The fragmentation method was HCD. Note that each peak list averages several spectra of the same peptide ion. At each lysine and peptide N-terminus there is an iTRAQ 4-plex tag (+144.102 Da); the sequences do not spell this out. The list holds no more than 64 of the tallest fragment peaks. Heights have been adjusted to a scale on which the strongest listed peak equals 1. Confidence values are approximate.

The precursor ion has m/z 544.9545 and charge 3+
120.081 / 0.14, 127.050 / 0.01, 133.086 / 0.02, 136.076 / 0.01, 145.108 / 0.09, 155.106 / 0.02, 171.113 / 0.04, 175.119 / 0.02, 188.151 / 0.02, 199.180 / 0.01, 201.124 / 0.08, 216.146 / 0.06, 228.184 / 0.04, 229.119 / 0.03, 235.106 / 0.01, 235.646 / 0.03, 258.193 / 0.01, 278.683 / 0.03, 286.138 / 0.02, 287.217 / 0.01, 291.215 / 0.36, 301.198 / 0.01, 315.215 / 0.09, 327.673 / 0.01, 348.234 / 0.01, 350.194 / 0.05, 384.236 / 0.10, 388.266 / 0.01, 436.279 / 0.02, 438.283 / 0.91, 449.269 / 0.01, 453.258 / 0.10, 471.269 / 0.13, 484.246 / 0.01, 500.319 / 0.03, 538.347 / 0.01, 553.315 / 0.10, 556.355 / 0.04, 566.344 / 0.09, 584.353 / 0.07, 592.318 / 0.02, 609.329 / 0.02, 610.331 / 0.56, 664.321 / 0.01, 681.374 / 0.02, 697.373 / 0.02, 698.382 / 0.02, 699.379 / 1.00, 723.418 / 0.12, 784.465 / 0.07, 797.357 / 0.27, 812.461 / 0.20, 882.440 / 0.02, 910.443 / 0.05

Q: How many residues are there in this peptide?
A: It contains 12 residues.

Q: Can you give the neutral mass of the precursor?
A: Mass (neutral) 1631.842 Da, computed as (m/z − 1.00728) × 3.

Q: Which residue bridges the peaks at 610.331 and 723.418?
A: The peaks are 113.087 apart, matching leucine or isoleucine (L/I) with residue mass 113.084.

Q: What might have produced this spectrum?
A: AVS[Phospho]SLDILGDFK
Estimated confidence: strong
Close rivals: AVSS[Phospho]LDILGDFK [very weak]
The site of the modification is ambiguous.

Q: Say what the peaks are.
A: 120.08: immonium F, 145.11: intact tag, 171.11: internal LG, 188.15: a1, 201.12: internal SL, 216.15: b1, 229.12: internal LD, 286.14: internal LGD, 287.22: a2, 291.22: y1, 315.22: b2, 384.24: b3-H3PO4, 438.28: y2, 471.27: b4-H3PO4, 553.32: y3, 584.35: b5-H3PO4, 592.32: y4-H2O, 610.33: y4, 664.32: b5-H2O, 699.38: b6-H3PO4, 723.42: y5, 797.36: b6, 812.46: b7-H3PO4, 882.44: a7, 910.44: b7

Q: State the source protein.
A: Protein Shroom4 (Shroom4, Q1W617), residues 1008 to 1019.

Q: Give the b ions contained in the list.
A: b1, b2, b6 and b7.